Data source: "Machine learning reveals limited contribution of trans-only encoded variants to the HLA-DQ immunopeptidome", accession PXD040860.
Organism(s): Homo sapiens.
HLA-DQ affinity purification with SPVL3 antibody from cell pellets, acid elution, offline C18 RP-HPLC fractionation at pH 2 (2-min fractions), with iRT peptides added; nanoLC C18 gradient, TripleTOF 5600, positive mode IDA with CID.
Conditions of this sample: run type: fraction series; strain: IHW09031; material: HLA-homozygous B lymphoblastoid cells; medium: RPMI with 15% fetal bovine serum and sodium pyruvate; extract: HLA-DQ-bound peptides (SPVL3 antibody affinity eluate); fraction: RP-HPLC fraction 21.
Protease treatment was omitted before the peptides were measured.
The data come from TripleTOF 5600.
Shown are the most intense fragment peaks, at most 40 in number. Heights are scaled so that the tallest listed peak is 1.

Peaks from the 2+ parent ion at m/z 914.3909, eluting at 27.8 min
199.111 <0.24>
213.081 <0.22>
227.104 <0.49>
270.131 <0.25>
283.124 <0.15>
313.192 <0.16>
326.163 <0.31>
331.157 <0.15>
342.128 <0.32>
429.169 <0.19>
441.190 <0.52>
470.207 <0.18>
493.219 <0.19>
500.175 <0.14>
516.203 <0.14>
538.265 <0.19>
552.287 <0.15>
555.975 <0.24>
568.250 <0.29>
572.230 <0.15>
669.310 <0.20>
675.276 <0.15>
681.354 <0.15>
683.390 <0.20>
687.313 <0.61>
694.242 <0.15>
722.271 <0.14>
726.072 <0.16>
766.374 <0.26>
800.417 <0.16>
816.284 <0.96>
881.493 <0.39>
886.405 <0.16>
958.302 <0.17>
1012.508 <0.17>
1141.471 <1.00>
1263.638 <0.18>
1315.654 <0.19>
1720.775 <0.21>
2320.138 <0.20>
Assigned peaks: b2+ = 213.08, b3+ = 342.13, b4+ = 429.17, internal PESEE = 572.23, y6-H2O+ = 669.31, y6+ = 687.31, y7+ = 800.42, b7+ = 816.28, y9+ = 1012.51, b10+ = 1141.47
Rank 1: DPESEEEPDLPEVDVE
Posterior probability: 0.90
Elemental formula: C76H114N16O36 | Monoisotopic mass: 1826.7582 Da | Explained intensity: 38% | Backbone bonds with an ion: 6 of 15 | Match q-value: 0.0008 | Residues whose order the peaks leave open: D1-P2, P8-D9, P11-E16